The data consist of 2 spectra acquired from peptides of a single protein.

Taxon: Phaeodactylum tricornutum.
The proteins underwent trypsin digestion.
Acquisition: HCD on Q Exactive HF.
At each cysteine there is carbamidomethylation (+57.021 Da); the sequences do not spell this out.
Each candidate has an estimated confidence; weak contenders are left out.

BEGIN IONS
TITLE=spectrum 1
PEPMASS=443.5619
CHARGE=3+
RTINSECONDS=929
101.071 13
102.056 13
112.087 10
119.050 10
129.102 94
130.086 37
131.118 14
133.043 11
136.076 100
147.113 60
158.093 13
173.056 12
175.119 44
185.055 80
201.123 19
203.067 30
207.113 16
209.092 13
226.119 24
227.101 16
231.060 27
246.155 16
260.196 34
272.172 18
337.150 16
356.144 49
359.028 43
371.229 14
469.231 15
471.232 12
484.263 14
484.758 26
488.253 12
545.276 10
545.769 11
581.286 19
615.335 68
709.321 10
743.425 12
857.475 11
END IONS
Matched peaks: 147.113 -> y1 +K, 260.196 -> y2 +I, 615.335 -> y5 +PEE, 743.425 -> y6 +K, 857.475 -> y7 +N, 231.060 -> b2 +DD, 129.102 -> y1-H2O, 130.086 -> y1-NH3, 371.229 -> y3-H2O, 484.263 -> y8-H2O++, 484.758 -> y8-NH3++, 203.067 -> a2, 356.144 -> int PEE, 469.231 -> int PEEI, 101.071 -> imm(Q), 102.056 -> imm(E)
Match: DDLQNKPEEIK
Confidence: confident, 99%
Alternatives: none

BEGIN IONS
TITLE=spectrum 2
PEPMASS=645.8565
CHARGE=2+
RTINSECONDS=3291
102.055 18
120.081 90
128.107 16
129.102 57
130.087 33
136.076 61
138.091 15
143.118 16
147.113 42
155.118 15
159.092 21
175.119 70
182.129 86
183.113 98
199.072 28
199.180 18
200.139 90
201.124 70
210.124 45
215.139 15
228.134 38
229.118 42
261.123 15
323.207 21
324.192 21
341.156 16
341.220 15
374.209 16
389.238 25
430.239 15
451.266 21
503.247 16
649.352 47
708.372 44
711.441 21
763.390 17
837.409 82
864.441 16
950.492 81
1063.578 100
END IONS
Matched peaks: 175.119 -> y1 +R, 451.266 -> y3 +YI, 708.372 -> y5 +QE, 837.409 -> y6 +E, 950.492 -> y7 +L, 1063.578 -> y8 +L, 228.134 -> b2 +QV, 341.220 -> b3 +L, 210.124 -> b2-H2O, 323.207 -> b3-H2O, 324.192 -> b3-NH3, 200.139 -> a2, 102.055 -> imm(E), 136.076 -> imm(Y)
Match: QVLLEQEYIR
Confidence: confident, 99%
Alternatives: none

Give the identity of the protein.
Elongation factor Ts, chloroplastic (tsf, Q9TK50).

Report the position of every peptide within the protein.
DDLQNKPEEIK (133-143), QVLLEQEYIR (158-167).

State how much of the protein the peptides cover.
10% of the protein: 21 of 202 residues.